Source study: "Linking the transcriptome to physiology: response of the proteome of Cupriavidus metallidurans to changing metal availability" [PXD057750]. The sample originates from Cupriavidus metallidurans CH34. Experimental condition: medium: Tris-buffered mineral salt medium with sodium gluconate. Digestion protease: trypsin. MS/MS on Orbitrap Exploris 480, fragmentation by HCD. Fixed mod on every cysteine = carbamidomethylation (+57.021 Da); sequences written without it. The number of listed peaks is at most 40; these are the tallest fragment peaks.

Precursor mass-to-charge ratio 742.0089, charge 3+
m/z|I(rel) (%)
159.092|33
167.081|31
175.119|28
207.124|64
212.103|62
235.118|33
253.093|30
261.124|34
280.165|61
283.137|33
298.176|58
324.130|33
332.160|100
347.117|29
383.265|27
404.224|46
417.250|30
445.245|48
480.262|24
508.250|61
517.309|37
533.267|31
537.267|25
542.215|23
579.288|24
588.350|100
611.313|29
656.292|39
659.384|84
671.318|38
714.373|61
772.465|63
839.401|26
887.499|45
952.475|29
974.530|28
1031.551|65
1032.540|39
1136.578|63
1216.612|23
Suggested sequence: WCQGYSEPNAGSDLAALQTR - secure
Mods: only the fixed ones
Precursor mass error: +1.5 ppm
Explained intensity: 33%
Cleavages seen: 11 of 19
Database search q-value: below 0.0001
Source protein: Acyl-CoA dehydrogenase protein (Rmet_4574, Q1LEJ0)
Order not shown by the fragments: W1-C2, Q3-P8, N9-A10, Q18-T19
Fragment matches:
159.09 imm(W)
175.12 y1
347.12 b2
404.22 y3
517.31 y4
588.35 y5
659.38 y6
772.47 y7
887.50 y8
974.53 y9
1031.55 y10
1216.61 y12